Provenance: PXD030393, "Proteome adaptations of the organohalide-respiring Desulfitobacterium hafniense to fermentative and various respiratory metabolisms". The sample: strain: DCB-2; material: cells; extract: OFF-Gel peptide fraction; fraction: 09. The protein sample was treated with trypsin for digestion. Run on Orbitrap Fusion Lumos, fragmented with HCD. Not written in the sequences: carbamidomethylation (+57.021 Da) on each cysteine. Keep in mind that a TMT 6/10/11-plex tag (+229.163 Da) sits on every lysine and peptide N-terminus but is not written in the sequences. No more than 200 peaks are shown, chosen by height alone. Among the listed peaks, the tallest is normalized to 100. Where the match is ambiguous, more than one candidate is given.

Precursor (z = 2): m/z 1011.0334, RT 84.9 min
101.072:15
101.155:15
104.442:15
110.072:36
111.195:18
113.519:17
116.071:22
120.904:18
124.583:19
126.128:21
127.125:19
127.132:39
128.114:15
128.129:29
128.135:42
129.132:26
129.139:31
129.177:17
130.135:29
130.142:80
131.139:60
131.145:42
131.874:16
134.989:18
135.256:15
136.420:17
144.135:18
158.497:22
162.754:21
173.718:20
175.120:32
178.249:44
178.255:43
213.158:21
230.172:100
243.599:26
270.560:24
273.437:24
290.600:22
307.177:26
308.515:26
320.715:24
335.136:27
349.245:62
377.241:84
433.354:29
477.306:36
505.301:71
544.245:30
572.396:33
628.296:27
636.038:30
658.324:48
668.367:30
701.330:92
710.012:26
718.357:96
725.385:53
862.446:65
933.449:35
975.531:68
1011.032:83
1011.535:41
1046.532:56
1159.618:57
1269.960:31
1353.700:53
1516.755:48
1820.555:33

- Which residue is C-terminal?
  Arginine, written R.

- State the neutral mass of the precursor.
  2020.052 Da, where the mass equals 2 times (m/z − 1.00728).

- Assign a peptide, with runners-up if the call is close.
  FQYGHLITNPPYGER
Estimated confidence: 99%

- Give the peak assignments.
  230.17: whole tag, 718.36: y6, 701.33: y6-NH3, 377.24: b1, 1011.03: precursor²⁺, 130.14: reporter, 505.30: b2, 975.53: b6, 862.45: b5, 349.25: a1, 131.14: reporter, 1159.62: y10, 1046.53: y9, 725.39: b4, 1353.70: y12, 1516.76: y13, 131.15: reporter, 128.14: reporter, 1011.54: precursor²⁺ M+1, 127.13: reporter, 110.07: imm H, 477.31: a2, 933.45: y8, 175.12: y1, 129.14: reporter, 544.25: internal PPYGE, 668.37: b3, 128.13: reporter, 130.14: reporter, 129.13: reporter, 126.13: reporter, 127.13: reporter, 101.07: imm Q

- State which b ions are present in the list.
  b1, b2, b3, b4, b5 and b6.

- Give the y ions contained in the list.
  y1, y6, y8, y9, y10, y12 and y13.